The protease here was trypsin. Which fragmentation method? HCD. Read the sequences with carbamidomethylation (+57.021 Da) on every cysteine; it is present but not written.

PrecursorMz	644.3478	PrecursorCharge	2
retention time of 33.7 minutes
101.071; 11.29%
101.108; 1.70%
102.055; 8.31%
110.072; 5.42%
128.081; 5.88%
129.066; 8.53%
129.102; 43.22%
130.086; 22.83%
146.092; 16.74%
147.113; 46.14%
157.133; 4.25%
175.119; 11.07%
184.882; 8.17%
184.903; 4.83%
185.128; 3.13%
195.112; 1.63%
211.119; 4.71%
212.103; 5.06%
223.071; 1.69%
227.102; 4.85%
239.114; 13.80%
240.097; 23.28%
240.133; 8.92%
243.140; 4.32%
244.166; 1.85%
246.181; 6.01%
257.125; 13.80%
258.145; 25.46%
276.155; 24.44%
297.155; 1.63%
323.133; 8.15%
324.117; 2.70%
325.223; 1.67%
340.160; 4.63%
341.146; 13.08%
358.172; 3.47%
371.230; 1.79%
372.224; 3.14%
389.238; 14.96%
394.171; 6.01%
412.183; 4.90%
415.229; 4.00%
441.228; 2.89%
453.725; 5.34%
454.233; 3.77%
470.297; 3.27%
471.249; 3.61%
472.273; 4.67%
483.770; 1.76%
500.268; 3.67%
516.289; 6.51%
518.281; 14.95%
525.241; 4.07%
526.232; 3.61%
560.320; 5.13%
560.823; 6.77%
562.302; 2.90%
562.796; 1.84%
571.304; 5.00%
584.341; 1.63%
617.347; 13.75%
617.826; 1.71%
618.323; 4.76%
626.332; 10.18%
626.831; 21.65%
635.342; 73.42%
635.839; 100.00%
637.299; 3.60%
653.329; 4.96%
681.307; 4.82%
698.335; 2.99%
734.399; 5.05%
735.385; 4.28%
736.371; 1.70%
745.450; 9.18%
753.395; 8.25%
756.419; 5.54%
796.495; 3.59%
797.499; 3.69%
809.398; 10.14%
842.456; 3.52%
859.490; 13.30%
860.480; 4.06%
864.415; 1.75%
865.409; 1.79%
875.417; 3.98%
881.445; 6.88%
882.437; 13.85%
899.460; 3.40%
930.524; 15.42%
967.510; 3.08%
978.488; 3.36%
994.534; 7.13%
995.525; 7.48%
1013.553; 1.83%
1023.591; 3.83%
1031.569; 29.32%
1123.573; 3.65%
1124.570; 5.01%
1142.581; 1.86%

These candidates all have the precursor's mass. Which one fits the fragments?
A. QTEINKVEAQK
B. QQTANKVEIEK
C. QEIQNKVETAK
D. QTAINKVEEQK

B, QQTANKVEIEK. Matched b and y ions by option: 2 for A, 13 for B, 2 for C and 2 for D.

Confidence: 0.99
Fragment matches: 101.071 is a(1), 101.108 is Imm-K, 102.055 is Imm-E, 129.102 is y(1)-H2O, 130.086 is y(1)-NH3, 147.113 is y(1), 239.114 is b(2)-H2O, 240.097 is b(2)-NH3, 257.125 is b(2), 258.145 is y(2)-H2O, 276.155 is y(2), 340.160 is b(3)-H2O, 341.146 is b(3)-NH3, 358.172 is b(3), 371.230 is y(3)-H2O, 389.238 is y(3), 412.183 is b(4)-NH3, 415.229 is TANK internal, 441.228 is b(8)-H2O++, 470.297 is KVEI internal, 500.268 is y(4)-H2O, 516.289 is y(9)++, 518.281 is y(4), 525.241 is b(5)-H2O, 526.232 is b(5)-NH3, 617.347 is y(5), 635.342 is p-H2O++, 635.839 is p-NH3++, 653.329 is b(6)-H2O, 745.450 is y(6), 753.395 is b(7)-NH3, 842.456 is y(7)-NH3, 859.490 is y(7), 881.445 is b(8)-H2O, 882.437 is b(8)-NH3, 899.460 is b(8), 930.524 is y(8), 994.534 is b(9)-H2O, 995.525 is b(9)-NH3, 1013.553 is y(9)-H2O, 1031.569 is y(9), 1123.573 is b(10)-H2O, 1124.570 is b(10)-NH3